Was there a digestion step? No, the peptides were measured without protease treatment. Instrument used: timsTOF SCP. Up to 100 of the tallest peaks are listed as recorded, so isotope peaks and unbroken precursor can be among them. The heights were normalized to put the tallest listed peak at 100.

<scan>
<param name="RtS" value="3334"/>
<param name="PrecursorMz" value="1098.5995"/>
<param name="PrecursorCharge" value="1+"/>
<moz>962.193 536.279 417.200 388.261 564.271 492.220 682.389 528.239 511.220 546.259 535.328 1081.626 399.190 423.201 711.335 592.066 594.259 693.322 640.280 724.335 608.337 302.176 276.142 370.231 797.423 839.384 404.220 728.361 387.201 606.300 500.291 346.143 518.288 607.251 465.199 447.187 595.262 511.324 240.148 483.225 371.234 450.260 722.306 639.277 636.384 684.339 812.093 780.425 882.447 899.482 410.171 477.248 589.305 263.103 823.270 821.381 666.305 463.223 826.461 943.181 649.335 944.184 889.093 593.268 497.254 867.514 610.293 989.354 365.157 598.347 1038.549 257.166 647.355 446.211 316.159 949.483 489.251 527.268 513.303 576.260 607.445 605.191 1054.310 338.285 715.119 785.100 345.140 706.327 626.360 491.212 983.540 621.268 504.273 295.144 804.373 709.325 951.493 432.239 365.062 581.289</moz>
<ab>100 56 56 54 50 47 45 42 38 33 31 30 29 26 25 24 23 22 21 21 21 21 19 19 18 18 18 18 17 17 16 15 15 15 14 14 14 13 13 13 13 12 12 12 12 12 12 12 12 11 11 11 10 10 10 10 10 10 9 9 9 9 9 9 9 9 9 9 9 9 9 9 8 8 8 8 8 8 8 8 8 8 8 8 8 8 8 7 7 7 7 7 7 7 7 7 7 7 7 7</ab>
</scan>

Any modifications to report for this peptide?
No.

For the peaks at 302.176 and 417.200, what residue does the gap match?
Subtraction gives 115.024, which matches the residue mass of aspartate (D) (115.027).

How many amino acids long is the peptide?
The peptide has 9 residues.

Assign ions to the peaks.
y3 (388.261), y4 (535.328), y5 (682.389), y6 (797.423), b3 (302.176), b4 (417.200), b5 (564.271), b6 (711.335), b7 (839.384), y4-NH3 (518.288), b4-H2O (399.190), b5-H2O (546.259), b6-H2O (693.322), b7-H2O (821.381), b8-H2O (949.483), a5 (536.279), int DFF (410.171), int FFQ (423.201), int VTDF (463.223), int TDFF (511.220)

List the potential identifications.
TVTDFFQKL
Confidence in the match: 99%

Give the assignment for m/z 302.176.
What appears at m/z 302.176 is b3, namely the first 3 residues (TVT), charge 1+.

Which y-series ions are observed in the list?
y3, y4, y5 and y6.

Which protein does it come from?
Rhophilin-2 (RHPN2, Q8IUC4), residues 491 to 499.